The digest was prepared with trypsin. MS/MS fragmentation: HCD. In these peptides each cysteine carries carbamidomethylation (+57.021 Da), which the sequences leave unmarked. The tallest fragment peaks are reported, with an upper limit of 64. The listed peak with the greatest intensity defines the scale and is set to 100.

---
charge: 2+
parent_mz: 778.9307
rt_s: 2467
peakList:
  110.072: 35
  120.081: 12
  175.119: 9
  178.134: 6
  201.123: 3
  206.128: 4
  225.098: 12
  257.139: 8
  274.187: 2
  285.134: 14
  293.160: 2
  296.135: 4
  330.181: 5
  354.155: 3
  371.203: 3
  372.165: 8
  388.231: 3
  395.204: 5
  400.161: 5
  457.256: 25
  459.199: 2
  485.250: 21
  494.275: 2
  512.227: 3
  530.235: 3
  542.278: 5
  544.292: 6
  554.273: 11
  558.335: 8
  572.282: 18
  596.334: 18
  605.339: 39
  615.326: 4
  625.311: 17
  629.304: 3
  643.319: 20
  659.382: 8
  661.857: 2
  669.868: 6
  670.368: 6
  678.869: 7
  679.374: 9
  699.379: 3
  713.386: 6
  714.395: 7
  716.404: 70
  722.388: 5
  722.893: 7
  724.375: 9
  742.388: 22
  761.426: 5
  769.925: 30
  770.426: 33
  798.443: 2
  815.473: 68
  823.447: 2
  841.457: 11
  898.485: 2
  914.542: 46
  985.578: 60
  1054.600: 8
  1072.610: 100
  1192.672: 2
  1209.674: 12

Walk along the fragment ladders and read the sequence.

The 2+ precursor ion, m/z 778.9307, has neutral mass 1555.847 Da.

y series read C-terminus first; origin at water plus a proton (19.018):
y1 175.119: +156.101 = R
y2 274.187: +99.068 = V
y3 388.231: +114.044 = N
y5 558.335: +170.104 = a gap that could be A + V, or G + L/I
y6 659.382: +101.047 = T
y7 716.404: +57.022 = G
y8 815.473: +99.069 = V
y9 914.542: +99.069 = V
y10 985.578: +71.036 = A
y11 1072.610: +87.032 = S
y12 1209.674: +137.064 = H
Last y -> MH+ (whole peptide): 347.18 = residues not identified by this step

From the N-terminus, the b series, with one proton (1.007) as its origin:
b2 201.123: +200.116 = a gap that could be L/I + S, or T + V
b4 485.250: +284.127 = a gap that could be F + H
b5 572.282: +87.032 = S
b6 643.319: +71.037 = A
b7 742.388: +99.069 = V
b8 841.457: +99.069 = V
b9 898.485: +57.028 = G

From b 201.123, y 1209.674 and the neutral mass: 147.06 = F

Reading, N- to C-terminus: (200.116 Da)FHSAVVGT(170.104 Da)NVR (unresolved stretches are given as masses).

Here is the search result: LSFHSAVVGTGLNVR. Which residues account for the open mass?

- LS: calculated 200.116, observed 200.116
- GL: calculated 170.106, observed 170.104
Total: 1555.847 Da calculated, 1555.847 Da from the precursor.

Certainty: 99%
Identified fragments:
- 110.072: H immonium
- 120.081: F immonium
- 175.119: y1
- 201.123: b2
- 225.098: internal-HS
- 257.139: internal-FH-CO
- 274.187: y2
- 285.134: internal-FH
- 296.135: internal-HSA
- 330.181: b3-H2O
- 354.155: internal-SFH-H2O
- 371.203: y3-NH3
- 372.165: internal-SFH
- 388.231: y3
- 395.204: internal-HSAV
- 457.256: a4
- 459.199: internal-SFHS
- 485.250: b4
- 544.292: a5
- 554.273: b5-H2O
- 558.335: y5
- 572.282: b5
- 596.334: y12-H2O++
- 605.339: y12++
- 615.326: a6
- 625.311: b6-H2O
- 643.319: b6
- 659.382: y6
- 669.868: y13-H2O++
- 670.368: y13-H2O++ isotope
- 678.869: y13++
- 679.374: y13++ isotope
- 699.379: y7-NH3
- 713.386: y14-H2O++
- 714.395: a7
- 716.404: y7
- 722.388: y14++
- 722.893: y14++ isotope
- 724.375: b7-H2O
- 742.388: b7
- 769.925: prec-H2O++
- 770.426: prec-H2O++ isotope
- 798.443: y8-NH3
- 815.473: y8
- 823.447: b8-H2O
- 841.457: b8
- 898.485: b9
- 914.542: y9
- 985.578: y10
- 1054.600: y11-H2O
- 1072.610: y11
- 1209.674: y12